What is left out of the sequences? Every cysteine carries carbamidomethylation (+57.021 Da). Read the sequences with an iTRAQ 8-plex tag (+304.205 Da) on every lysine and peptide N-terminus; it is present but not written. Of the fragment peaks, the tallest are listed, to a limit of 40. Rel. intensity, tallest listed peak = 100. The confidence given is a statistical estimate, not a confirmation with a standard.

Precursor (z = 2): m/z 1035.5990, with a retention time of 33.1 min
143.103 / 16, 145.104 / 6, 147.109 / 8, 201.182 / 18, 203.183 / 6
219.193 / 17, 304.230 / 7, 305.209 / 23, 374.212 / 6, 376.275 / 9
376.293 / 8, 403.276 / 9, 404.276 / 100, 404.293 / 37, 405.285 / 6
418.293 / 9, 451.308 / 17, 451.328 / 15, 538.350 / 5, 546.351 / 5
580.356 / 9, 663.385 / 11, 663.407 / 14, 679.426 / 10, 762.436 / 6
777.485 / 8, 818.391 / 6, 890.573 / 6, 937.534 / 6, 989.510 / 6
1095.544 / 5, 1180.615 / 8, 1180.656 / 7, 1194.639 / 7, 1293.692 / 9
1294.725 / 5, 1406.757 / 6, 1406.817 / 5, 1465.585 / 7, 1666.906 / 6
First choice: VPLYIGSVEEVEK
Assignment confidence: probable, 90%
Modifications: only the fixed ones; Monoisotopic mass: 2069.1870 Da; Mass error: -1.7 ppm; Share of listed intensity explained: 43%; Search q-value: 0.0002; Measured neutral mass: 2069.183 Da; Stretches of unproven order: P2-Y4, G6-E10
Labelled peaks: 451.308 y1, 580.356 y2, 679.426 y3, 1180.656 y8, 1293.692 y9, 1666.906 y12, 404.276 b1, 777.485 b4, 890.573 b5, 376.293 a1, 305.209 cleaved tag

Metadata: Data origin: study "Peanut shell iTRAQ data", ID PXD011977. Derived from Arachis hypogaea. Sample conditions: run type: fraction series; material: shell; extract: high-pH reversed-phase peptide fraction; itraq channels: mixed treatment conditions. Protein cleavage by trypsin. Analysis was carried out on TripleTOF 5600.